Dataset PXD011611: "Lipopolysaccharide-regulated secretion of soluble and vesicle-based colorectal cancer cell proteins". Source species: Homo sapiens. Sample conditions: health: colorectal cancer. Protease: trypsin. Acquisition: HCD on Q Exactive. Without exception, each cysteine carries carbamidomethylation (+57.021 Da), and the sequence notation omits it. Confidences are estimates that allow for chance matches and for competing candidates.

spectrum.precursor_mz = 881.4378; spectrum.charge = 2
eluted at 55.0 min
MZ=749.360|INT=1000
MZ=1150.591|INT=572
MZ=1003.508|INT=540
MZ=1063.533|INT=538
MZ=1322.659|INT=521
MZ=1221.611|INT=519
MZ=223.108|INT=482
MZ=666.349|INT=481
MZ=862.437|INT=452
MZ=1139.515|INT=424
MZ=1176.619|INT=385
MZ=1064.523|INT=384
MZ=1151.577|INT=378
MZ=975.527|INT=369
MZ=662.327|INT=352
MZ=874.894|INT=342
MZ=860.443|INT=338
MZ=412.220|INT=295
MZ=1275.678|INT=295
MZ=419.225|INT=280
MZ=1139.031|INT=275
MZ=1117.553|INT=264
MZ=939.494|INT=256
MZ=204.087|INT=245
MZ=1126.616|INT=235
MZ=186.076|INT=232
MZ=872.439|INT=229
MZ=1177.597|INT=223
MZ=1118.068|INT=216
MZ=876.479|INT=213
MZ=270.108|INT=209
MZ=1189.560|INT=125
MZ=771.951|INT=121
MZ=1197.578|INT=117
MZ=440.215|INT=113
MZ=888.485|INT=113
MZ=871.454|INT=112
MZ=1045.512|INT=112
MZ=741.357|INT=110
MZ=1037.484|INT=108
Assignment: GPDGLTAFE[Methyl]ATDNQAIK - 40%; or something else - 60%
Precursor neutral mass: 1760.861 Da
Matched peaks: y9 1003.508, y12 1322.659, y11 1221.611, y8 860.443, a5 412.220, p-H2O++ 872.439, b3 270.108, b5 440.215, b8-H2O 741.357